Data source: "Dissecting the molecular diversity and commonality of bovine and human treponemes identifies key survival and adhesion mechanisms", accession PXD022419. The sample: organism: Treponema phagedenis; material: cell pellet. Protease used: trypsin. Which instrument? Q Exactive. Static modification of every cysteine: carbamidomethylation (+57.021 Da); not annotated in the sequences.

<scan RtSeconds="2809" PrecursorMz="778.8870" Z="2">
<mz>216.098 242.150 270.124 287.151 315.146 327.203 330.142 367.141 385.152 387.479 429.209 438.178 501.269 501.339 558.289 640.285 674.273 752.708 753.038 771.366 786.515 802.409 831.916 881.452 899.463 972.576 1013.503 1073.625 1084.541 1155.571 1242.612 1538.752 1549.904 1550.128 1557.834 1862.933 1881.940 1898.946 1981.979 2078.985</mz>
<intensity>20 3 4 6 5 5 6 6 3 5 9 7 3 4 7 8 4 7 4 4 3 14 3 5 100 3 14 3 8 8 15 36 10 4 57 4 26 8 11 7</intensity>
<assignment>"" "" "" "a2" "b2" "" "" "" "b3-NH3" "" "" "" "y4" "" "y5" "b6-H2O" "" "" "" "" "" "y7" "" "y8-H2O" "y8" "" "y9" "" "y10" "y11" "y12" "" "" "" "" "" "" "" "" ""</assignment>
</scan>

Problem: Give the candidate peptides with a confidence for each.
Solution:
1. QWSAANPPFGPEQK 0.90

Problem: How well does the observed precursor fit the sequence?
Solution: Calculated m/z 778.8782 implies an error of +11.2 ppm.

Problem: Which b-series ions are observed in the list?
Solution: b2.

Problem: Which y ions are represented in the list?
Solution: y4, y5, y7, y8, y9, y10, y11 and y12.